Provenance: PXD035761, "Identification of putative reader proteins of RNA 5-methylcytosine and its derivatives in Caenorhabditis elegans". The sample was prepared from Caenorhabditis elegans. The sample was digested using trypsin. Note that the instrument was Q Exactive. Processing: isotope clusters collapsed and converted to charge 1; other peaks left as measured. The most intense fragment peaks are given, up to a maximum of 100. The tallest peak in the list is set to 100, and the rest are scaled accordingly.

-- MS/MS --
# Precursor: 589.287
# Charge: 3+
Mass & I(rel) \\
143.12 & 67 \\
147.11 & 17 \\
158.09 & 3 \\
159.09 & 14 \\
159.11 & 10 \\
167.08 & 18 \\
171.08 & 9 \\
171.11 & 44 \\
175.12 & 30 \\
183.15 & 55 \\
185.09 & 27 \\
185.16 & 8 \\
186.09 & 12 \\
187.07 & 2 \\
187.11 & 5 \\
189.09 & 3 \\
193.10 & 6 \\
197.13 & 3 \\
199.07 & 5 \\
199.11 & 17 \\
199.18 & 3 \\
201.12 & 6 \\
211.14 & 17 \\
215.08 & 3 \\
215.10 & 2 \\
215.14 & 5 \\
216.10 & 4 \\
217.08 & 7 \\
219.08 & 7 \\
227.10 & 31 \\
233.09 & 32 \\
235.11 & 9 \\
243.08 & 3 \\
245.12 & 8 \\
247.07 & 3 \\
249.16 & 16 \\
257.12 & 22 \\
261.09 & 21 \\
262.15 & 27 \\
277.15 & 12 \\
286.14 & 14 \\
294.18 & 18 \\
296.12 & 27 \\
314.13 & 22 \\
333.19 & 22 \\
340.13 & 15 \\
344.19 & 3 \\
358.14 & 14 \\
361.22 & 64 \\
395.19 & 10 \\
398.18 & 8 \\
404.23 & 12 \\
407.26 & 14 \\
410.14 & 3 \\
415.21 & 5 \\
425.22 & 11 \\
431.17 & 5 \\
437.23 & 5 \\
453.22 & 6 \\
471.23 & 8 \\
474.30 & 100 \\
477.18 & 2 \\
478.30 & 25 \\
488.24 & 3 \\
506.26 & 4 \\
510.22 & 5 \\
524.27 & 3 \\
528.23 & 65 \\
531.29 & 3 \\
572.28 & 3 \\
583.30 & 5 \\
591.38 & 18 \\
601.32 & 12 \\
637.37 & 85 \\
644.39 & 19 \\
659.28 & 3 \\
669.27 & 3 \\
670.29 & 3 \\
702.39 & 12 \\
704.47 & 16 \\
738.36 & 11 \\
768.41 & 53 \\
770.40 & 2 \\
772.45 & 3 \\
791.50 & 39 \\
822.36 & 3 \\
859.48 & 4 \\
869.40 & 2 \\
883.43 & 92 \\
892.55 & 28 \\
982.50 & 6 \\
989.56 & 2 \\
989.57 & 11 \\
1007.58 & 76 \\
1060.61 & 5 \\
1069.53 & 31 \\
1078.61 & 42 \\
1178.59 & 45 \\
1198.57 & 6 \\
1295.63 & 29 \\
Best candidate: EMPIPESVDMYLVSR
Confidence: 99%
Next best: none
Modifications: none | Monoisotopic mass: 1764.8426 Da | Explained intensity: 43% | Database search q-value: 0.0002 | Neutral mass: 1764.839 Da
Peak labels: 158.09 is y1-NH3 | 175.12 is y1 | 233.09 is a2 | 243.08 is b2-H2O | 245.12 is y2-NH3 | 261.09 is b2 | 262.15 is y2 | 296.12 is internal PES-H2O | 314.13 is internal PES | 340.13 is b3-H2O | 344.19 is y3-NH3 | 358.14 is b3 | 361.22 is y3 | 410.14 is internal DMY | 431.17 is internal ESVD | 453.22 is b4-H2O | 471.23 is b4 | 474.30 is y4 | 524.27 is internal PIPES | 528.23 is internal PESVD | 637.37 is y5 | 768.41 is y6 | 883.43 is precursor^2 | 982.50 is y8 | 1069.53 is y9 | 1198.57 is y10 | 1295.63 is y11